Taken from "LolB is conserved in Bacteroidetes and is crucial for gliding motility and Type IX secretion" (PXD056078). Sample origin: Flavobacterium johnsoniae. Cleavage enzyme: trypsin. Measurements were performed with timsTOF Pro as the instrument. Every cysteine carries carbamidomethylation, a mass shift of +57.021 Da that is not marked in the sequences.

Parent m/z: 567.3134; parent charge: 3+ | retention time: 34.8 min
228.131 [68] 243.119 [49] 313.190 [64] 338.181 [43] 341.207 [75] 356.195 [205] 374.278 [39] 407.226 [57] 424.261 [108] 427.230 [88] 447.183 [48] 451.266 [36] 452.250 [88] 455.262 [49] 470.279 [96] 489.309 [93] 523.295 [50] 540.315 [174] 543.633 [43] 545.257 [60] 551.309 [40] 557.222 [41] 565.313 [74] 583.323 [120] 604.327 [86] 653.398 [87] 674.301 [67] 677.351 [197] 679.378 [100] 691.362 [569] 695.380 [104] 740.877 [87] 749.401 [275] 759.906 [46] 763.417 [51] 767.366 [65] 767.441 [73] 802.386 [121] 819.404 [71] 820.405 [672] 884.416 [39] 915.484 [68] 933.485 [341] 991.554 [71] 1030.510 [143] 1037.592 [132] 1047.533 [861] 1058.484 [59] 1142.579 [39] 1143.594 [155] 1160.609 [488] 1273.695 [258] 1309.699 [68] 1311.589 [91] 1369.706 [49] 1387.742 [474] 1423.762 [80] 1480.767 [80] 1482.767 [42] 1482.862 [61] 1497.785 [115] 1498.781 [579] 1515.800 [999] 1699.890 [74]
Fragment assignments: [(313.190, "b3"), (356.195, "int(IQN)"), (374.278, "y3"), (427.230, "b4"), (455.262, "int(NLIN)"), (489.309, "y4"), (540.315, "b5"), (543.633, "y14^3+"), (604.327, "y5"), (653.398, "b6"), (691.362, "y6"), (749.401, "y13-H2O^2+"), (767.441, "b7"), (802.386, "y7-H2O"), (820.405, "y7"), (915.484, "y8-H2O"), (933.485, "y8"), (991.554, "b9-H2O"), (1030.510, "y9-NH3"), (1047.533, "y9"), (1143.594, "y10-NH3"), (1160.609, "y10"), (1273.695, "y11"), (1387.742, "y12"), (1497.785, "y13-H2O"), (1498.781, "y13-NH3"), (1515.800, "y13")]
Matches:
* AIQNLINIESDDKVK	0.99
Modified residues: none
Chemical formula: C73H126N20O26
Monoisotopic mass: 1698.9152 Da
Matched intensity: 73%
Protein match: DNA gyrase subunit A (gyrA, A5FGR8)
Residues: 581-595
Observed mass: 1698.918 Da